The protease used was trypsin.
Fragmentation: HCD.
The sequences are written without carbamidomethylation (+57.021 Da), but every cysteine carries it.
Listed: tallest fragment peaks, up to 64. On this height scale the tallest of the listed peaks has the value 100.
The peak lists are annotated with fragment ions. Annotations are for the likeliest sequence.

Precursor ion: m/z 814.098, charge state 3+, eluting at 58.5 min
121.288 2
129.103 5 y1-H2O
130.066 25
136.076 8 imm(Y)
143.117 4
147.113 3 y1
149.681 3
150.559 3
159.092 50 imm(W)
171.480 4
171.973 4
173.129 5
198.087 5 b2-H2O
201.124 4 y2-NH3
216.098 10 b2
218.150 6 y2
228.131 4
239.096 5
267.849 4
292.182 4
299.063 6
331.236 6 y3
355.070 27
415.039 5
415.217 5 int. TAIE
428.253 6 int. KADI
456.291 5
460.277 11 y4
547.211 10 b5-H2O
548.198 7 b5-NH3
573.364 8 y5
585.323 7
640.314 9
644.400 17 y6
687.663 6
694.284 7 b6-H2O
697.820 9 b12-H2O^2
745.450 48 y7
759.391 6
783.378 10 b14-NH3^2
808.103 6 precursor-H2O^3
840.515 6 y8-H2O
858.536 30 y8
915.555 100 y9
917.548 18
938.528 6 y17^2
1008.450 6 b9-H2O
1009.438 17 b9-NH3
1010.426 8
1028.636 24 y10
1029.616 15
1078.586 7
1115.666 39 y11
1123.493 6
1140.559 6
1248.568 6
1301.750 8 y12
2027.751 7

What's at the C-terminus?
Lysine, K.

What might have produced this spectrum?
QSAYDFKADIWSLGITAIELAK (confident)

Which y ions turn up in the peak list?
y1, y2, y3, y4, y5, y6, y7, y8, y9, y10, y11, y12 and y17.